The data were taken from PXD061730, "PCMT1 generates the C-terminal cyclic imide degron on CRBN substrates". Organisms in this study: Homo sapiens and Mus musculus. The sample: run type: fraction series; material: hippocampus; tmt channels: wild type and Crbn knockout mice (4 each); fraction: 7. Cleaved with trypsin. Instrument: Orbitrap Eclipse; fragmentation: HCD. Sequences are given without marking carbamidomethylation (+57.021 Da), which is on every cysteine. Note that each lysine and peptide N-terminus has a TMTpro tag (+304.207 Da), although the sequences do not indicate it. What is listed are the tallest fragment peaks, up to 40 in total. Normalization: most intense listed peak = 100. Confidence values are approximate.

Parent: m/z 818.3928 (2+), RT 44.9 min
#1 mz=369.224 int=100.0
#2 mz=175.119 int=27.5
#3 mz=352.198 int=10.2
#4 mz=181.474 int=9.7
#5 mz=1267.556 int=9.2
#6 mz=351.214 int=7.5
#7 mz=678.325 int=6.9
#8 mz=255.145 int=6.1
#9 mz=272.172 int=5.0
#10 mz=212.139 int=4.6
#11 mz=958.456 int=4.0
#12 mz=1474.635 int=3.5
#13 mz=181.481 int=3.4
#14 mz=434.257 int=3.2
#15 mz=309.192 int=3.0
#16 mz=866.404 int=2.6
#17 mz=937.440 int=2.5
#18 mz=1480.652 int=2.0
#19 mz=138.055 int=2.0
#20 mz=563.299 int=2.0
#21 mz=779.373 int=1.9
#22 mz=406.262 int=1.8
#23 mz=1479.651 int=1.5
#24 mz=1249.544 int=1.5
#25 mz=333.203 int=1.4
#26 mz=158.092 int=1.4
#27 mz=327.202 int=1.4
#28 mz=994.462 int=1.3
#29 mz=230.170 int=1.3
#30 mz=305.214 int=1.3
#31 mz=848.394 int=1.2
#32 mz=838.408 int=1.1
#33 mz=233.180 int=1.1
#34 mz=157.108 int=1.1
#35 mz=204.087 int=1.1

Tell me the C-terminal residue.
Residue: arginine (R).

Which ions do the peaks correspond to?
| m/z | ion |
|---|---|
| 175.119 | y1 +R |
| 272.172 | y2 +P |
| 369.224 | y3 +P |
| 958.456 | y10 |
| 434.257 | b1 +E |
| 563.299 | b2 +E |
| 678.325 | b3 +D |
| 779.373 | b4 +T |
| 866.404 | b5 +S |
| 937.440 | b6 +A |
| 994.462 | b7 +G |
| 1267.556 | b10 +TGD |
| 157.108 | y1-H2O |
| 158.092 | y1-NH3 |
| 255.145 | y2-NH3 |
| 351.214 | y3-H2O |
| 352.198 | y3-NH3 |
| 848.394 | b5-H2O |
| 1249.544 | b10-H2O |
| 406.262 | a1 |
| 838.408 | a5 |
| 305.214 | whole tag |

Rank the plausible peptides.
EEDTSAGTGDPPR (0.99)